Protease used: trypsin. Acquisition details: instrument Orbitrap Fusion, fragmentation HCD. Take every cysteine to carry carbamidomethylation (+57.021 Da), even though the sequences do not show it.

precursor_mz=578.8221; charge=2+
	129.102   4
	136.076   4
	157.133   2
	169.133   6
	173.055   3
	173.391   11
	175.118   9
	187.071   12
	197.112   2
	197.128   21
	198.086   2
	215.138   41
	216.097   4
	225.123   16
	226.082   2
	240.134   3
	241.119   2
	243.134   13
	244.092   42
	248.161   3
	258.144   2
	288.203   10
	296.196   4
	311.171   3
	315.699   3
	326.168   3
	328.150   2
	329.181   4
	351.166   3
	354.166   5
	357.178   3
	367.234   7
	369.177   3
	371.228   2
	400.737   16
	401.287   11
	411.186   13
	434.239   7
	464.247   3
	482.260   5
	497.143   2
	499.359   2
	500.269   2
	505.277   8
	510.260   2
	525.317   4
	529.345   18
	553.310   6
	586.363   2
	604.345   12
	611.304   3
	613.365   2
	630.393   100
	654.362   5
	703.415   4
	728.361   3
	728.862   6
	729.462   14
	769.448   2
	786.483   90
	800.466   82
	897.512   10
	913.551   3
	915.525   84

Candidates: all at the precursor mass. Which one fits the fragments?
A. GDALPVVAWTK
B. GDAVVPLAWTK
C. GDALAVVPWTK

A, GDALPVVAWTK. Per candidate, the matched b and y ions number 11 for A, 6 for B and 8 for C.

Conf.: 0.99
Ion assignments:
* 248.161 = y2
* 434.239 = y3
* 505.277 = y4
* 604.345 = y5
* 703.415 = y6
* 800.466 = y7
* 400.737 = y7^2+
* 913.551 = y8
* 173.055 = b2
* 244.092 = b3
* 357.178 = b4
* 129.102 = y1-H2O
* 226.082 = b3-H2O
* 216.097 = a3
* 329.181 = a4
* 296.196 = int PVV
* 367.234 = int PVVA
* 553.310 = int PVVAW
* 654.362 = int PVVAWT